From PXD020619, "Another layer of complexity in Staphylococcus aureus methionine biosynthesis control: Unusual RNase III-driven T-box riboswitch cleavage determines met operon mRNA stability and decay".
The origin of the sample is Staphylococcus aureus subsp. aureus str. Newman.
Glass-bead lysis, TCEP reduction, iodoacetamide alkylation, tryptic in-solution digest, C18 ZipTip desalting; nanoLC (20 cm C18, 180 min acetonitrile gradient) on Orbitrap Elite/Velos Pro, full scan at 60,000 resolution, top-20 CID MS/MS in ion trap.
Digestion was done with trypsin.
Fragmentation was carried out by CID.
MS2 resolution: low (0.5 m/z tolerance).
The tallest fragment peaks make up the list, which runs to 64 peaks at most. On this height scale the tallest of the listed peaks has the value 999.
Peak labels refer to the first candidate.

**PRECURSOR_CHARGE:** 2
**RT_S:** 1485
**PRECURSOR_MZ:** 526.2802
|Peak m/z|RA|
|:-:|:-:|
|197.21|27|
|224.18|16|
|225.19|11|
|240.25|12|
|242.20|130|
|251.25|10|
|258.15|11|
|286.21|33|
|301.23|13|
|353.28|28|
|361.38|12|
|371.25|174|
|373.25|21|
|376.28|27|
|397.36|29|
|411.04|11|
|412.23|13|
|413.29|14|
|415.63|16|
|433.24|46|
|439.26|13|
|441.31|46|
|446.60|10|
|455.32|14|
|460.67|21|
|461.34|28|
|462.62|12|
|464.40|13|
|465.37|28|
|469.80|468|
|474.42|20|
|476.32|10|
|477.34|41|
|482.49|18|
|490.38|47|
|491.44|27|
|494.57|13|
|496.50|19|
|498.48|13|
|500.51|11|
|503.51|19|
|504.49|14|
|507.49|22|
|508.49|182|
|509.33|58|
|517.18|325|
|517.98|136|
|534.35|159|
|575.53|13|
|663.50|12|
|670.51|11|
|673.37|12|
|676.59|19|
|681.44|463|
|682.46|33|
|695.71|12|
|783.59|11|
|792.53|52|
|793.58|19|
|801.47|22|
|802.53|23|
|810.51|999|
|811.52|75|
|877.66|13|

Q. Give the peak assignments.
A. 376.28: y(3) +SNR, 477.34: y(4) +T, 534.35: y(5) +G, 681.44: y(6) +F, 810.51: y(7) +E, 469.80: y(8)²⁺ +K, 242.20: b(2) +IK, 371.25: b(3) +E, 792.53: y(7)-H2O, 353.28: b(3)-H2O, 490.38: a(4), 517.18: precursor-H2O²⁺, 682.46: y(6) 13C, 793.58: y(7)-H2O 13C, 811.52: y(7) 13C

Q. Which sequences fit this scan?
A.
1) IKEFGTSNR - 0.99

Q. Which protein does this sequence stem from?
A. Fructose-bisphosphate aldolase (fba, P67477), residues 276 to 284.

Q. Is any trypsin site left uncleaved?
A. Missed after K2; count 1.

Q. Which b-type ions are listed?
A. b2 and b3.